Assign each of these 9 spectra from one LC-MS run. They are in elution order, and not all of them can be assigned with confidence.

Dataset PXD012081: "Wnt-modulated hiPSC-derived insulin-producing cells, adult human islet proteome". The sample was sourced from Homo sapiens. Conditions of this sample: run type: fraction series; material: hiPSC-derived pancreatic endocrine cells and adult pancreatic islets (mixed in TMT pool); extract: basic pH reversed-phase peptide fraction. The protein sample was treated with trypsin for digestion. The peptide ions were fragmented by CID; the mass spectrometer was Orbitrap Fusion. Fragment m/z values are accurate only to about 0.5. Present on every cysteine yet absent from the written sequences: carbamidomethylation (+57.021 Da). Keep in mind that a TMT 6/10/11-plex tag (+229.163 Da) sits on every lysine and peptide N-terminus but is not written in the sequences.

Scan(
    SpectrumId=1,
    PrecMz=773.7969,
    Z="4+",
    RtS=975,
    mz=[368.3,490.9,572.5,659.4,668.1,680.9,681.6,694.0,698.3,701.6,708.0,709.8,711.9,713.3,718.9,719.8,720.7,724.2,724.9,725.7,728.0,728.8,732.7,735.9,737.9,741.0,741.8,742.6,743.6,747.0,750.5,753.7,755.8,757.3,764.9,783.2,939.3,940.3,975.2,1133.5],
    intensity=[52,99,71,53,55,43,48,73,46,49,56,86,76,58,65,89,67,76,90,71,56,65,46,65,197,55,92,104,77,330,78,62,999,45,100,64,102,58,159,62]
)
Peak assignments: {"b(6) 2+": 490.9, "b(11)-H2O 2+": 741.8, "y(16) 2+": 975.2}
Proposed peptides:
* CECMP(ox)GYAGDNCSENQDDCRDHR selected as M+1 (0.25)
* CECM(ox)PGYAGDNCSENQDDCRDHR selected as M+1 (0.25)
Localization is not certain.

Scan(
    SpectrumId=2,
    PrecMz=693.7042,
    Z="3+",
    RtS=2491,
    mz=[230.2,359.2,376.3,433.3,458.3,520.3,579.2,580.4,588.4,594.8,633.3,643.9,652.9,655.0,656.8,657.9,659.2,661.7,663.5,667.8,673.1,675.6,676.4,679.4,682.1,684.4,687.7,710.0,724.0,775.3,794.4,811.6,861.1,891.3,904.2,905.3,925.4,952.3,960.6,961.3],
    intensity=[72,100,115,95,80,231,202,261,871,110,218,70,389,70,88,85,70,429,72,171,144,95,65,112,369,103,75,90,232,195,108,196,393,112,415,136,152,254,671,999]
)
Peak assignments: {"b(1)": 359.2, "y(1)": 376.3, "y(2)": 433.3, "b(2)": 458.3, "y(3)": 520.3, "y(8)-H2O 2+": 579.2, "y(8) 2+": 588.4, "b(8) 2+": 594.8, "y(4)": 633.3, "y(9)-H2O 2+": 643.9, "y(9) 2+": 652.9, "b(9) 2+": 659.2, "precursor-H2O 3+": 687.7, "b(10) 2+": 724.0, "b(5)": 775.3, "y(12) 2+": 811.6, "y(13) 2+": 861.1, "y(6)": 891.3, "b(6)": 904.2, "b(6) M+1": 905.3}
Proposed peptides:
* EVSTEEQREEISGK (0.99)

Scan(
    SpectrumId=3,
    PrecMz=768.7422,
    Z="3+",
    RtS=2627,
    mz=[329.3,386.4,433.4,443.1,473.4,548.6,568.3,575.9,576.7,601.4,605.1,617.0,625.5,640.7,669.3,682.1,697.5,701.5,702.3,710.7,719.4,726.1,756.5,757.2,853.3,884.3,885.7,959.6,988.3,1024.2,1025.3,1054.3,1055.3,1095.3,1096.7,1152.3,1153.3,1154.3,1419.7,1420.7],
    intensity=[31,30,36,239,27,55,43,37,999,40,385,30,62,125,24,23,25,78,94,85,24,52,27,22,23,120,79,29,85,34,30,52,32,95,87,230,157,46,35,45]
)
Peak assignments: {"y(6) 2+": 386.4, "y(2)": 433.4, "y(7) 2+": 443.1, "y(10) 2+": 576.7, "y(4)": 601.4, "y(11) 2+": 605.1, "b(12)-H2O 2+": 617.0, "b(14)-H2O 2+ or b(14)-NH3 2+": 702.3, "b(14) 2+": 710.7, "y(7)": 884.3, "b(10)": 1096.7, "b(14)": 1420.7}
Proposed peptides:
* TGPP(ox)GPSGISGPP(ox)GP(ox)P(ox)GPAGK (0.30)

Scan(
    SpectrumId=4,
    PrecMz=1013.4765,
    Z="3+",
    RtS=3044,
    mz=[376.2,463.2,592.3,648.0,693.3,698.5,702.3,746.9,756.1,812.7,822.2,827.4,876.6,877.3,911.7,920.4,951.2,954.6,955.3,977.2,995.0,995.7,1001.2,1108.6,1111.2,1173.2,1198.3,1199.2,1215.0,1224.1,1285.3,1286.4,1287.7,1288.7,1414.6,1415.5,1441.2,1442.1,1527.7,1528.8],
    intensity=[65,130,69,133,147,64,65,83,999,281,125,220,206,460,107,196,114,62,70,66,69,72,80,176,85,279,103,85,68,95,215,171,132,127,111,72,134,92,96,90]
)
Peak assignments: {"y(1)": 376.2, "y(2)": 463.2, "y(3)": 592.3, "b(7) 2+": 648.0, "y(4)": 693.3, "b(2)": 702.3, "b(9) 2+": 756.1, "b(10) 2+ or y(12)-H2O 2+": 812.7, "y(5) or y(12) 2+": 822.2, "b(11) 2+": 877.3, "b(12)-H2O 2+ or b(12)-NH3 2+": 911.7, "b(12) 2+": 920.4, "y(6)": 951.2, "b(15) 2+": 1108.6, "y(7)": 1111.2, "b(16) 2+": 1173.2, "y(8)": 1198.3, "y(8) M+1": 1199.2, "y(9)": 1285.3, "y(9) M+1": 1286.4, "b(18) 2+": 1287.7, "y(10)": 1414.6, "y(10) M+1": 1415.5, "y(11)": 1527.7, "y(11) M+1": 1528.8}
Proposed peptides:
* KDECSSETDLESSCEETESK selected as M+1 (0.99)

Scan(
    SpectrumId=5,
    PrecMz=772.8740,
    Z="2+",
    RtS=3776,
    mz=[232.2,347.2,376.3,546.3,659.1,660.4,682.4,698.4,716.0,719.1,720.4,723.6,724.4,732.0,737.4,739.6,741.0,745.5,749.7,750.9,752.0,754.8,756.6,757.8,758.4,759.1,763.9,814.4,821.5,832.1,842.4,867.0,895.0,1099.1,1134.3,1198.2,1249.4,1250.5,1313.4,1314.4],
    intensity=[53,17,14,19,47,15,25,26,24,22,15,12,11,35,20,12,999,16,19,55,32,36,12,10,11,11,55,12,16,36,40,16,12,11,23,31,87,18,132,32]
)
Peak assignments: {"y(2)": 232.2, "y(3)": 347.2, "precursor-H2O 2+": 763.9, "b(5)": 842.4, "b(10)": 1313.4, "b(10) M+1": 1314.4}
Proposed peptides:
* TGM(ox)CFSGLVN(deam)GR (0.45)

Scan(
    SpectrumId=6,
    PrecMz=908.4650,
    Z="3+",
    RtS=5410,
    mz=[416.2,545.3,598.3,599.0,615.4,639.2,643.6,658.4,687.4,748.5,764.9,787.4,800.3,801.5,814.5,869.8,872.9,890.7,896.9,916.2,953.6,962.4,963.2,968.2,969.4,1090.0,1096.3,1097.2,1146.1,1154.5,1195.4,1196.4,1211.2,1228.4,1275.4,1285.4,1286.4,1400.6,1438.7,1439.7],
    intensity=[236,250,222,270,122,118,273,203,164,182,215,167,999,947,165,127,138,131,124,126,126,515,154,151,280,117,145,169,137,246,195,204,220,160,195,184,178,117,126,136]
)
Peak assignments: {"y(3)": 416.2, "y(4)": 545.3, "y(11) 2+": 643.6, "y(5)": 658.4, "b(4)": 687.4, "b(12) 2+": 748.5, "y(13) 2+": 764.9, "y(6)": 787.4, "b(5)": 800.3, "y(14) 2+": 814.5, "y(7)": 916.2, "y(17)-H2O 2+": 953.6, "y(17) 2+": 962.4, "b(16) 2+": 969.4, "b(18) 2+": 1090.0, "b(19) 2+": 1154.5, "b(9)": 1195.4, "b(20) 2+": 1211.2, "y(10)": 1228.4, "b(21) 2+": 1275.4, "y(11)": 1285.4, "y(11) M+1": 1286.4, "y(12)": 1400.6, "b(11)": 1438.7, "b(11) M+1": 1439.7}
Proposed peptides:
* QNSQLPAQVQN(deam)GPSQEELEIQR (0.98)

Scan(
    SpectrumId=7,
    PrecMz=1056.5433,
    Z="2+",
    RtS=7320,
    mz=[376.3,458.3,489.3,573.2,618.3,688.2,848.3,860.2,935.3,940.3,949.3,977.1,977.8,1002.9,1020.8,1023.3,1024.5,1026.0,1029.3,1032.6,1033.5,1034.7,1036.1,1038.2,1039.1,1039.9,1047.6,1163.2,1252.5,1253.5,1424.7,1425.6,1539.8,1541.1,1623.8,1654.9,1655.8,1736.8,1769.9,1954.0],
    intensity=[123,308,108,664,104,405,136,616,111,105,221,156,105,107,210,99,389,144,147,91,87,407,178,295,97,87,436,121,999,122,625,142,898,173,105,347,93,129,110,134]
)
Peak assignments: {"y(1)": 376.3, "b(2)": 458.3, "y(2)": 489.3, "b(3)": 573.2, "y(3)": 618.3, "b(4)": 688.2, "y(5)": 848.3, "b(6)": 860.2, "y(6)": 949.3, "precursor-H2O 2+": 1047.6, "y(9)": 1252.5, "y(9) M+1": 1253.5, "y(11)": 1424.7, "y(11) M+1": 1425.6, "y(12)": 1539.8, "b(13)": 1623.8, "y(13)": 1654.9, "y(13) M+1": 1655.8, "b(14)": 1736.8, "y(14)": 1769.9}
Proposed peptides:
* IDN(deam)DGDGFVTTEELK (0.98)

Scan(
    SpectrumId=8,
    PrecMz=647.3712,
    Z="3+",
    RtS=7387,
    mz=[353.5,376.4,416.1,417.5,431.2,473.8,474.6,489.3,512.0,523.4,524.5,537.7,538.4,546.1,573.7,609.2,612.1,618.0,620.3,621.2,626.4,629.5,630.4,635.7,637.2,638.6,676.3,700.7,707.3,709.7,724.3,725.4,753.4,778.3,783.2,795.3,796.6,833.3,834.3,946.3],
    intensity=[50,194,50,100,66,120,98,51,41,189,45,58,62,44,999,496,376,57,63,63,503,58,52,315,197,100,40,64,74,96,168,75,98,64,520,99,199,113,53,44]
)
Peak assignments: {"b(6) 2+": 473.8, "y(2)": 523.4, "y(2) M+1": 524.5, "b(7) 2+": 537.7, "b(8) 2+": 573.7, "b(9) 2+": 609.2, "y(3)-NH3": 620.3, "y(3)": 637.2, "y(4)-NH3": 707.3, "b(11) 2+": 709.7, "y(4)": 724.3, "y(4) M+1": 725.4, "y(5)-NH3": 778.3, "b(12) 2+": 783.2, "y(5)": 795.3, "b(5)": 833.3, "b(5) M+1": 834.3, "b(6)": 946.3}
Proposed peptides:
* AYQLQLQAASNFK (0.99)

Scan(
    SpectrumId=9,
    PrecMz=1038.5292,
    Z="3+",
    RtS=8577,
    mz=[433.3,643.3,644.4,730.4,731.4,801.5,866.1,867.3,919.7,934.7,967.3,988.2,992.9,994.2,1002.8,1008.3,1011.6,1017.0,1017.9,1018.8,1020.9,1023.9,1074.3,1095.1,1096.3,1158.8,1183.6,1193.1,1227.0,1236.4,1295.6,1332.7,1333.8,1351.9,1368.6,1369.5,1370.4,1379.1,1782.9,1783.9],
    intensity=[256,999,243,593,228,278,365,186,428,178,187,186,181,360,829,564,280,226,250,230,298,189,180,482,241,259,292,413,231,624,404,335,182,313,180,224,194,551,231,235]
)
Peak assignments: {"y(2)": 433.3, "y(4)": 643.3, "y(4) M+1": 644.4, "y(5)": 730.4, "y(5) M+1": 731.4, "y(6)": 801.5, "b(6)": 967.3, "b(16)-H2O 2+": 1011.6, "b(16) 2+": 1020.9, "y(9) or y(19) 2+": 1074.3, "b(20)-H2O 2+": 1183.6, "b(21)-H2O 2+": 1227.0, "b(21) 2+": 1236.4, "b(10)": 1368.6, "b(24) 2+": 1369.5, "b(14)": 1782.9, "b(14) M+1": 1783.9}
Proposed peptides:
* ICSIYTQSGEN(deam)SLVQEGSEASPIGK (0.45)
* ICSIYTQSGENSLVQ(deam)EGSEASPIGK (0.25)
* ICSIYTQ(deam)SGENSLVQEGSEASPIGK (0.10)
Localization is not certain.